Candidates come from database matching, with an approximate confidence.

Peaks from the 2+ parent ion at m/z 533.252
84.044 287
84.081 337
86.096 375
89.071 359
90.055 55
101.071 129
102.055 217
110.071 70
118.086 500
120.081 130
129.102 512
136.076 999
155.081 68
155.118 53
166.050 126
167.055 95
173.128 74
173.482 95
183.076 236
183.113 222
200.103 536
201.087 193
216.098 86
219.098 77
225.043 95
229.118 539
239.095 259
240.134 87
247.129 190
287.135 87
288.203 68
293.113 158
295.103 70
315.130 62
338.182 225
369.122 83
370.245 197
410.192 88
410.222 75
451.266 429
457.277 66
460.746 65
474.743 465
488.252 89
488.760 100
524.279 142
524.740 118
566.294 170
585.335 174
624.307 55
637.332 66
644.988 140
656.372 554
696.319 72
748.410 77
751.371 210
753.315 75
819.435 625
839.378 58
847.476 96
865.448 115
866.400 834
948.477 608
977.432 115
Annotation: 84.04 (Imm-Q-NH3), 86.10 (Imm-L/I), 101.07 (Imm-Q), 136.08 (Imm-Y), 183.08 (b2-NH3), 200.10 (b2), 287.14 (a3), 288.20 (y2), 315.13 (b3), 451.27 (y3), 524.74 (parent-NH3++), 566.29 (y4), 637.33 (y5), 751.37 (y6), 866.40 (y7), 977.43 (y8-NH3)
Possible identities:
1) AQDNADYRL (99%)
PTMs: none; Monoisotopic mass: 1064.4887 Da; Bond coverage: 6 of 8; Protein match: FIGNL1-interacting regulator of recombination and mitosis (FIRRM, Q9NSG2); Position in protein: 233-241; Organism: Homo sapiens; Neutral mass: 1064.489 Da; Order not shown by the fragments: A1-Q2, R8-L9
Likely also present: KQISQAYEV [z=2] - 118.09 (y1), 247.13 (y2), 370.25 (b3), 410.19 (y3), 457.28 (b4), 585.34 (b5), 656.37 (b6), 696.32 (y6), 819.44 (b7), 948.48 (b8)

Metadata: Sample: Homo sapiens. Note that the peptides were measured with no protease digestion. Instrument: Orbitrap Fusion; fragmentation: HCD.